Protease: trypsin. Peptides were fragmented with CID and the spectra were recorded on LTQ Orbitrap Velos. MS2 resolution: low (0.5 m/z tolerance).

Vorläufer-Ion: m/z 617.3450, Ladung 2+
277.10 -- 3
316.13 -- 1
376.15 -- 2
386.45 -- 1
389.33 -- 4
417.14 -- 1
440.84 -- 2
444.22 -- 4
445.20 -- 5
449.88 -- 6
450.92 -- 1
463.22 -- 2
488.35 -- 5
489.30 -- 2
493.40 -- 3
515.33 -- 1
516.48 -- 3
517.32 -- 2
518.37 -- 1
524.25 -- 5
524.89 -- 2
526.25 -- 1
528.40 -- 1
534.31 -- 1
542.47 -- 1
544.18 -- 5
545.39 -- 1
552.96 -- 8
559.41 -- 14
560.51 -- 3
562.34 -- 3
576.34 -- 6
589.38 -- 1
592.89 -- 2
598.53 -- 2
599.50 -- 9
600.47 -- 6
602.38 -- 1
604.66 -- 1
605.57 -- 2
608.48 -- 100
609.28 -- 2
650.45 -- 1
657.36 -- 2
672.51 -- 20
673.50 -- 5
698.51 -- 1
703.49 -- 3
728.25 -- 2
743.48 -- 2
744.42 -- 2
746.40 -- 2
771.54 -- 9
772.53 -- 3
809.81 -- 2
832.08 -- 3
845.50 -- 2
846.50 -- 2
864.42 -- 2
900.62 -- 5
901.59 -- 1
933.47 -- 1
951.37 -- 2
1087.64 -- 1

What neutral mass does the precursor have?
1232.675 Da [(m/z − 1.00728) × 2].

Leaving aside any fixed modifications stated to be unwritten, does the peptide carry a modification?
No, none to report.

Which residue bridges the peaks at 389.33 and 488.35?
gap=99.02; residue=valine (V); residue mass=99.07

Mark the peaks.
y(3) 389.33, b(4)-H2O 445.20, y(4) 488.35, y(4) M+1 489.30, y(10)^2 552.96, y(5) 559.41, y(5) M+1 560.51, b(5) 562.34, precursor-H2O^2 608.48, y(6) 672.51, y(6) M+1 673.50, y(7) 771.54, y(7) M+1 772.53, y(8) 900.62, y(8) M+1 901.59

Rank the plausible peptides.
EGFEVLAVNKK [0.99]

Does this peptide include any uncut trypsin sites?
Cleavage was missed after K10, for a total of 1.

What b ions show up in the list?
b5.

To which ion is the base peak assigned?
m/z 608.48 is labelled precursor-H2O^2, which refers to the whole peptide after loss of water.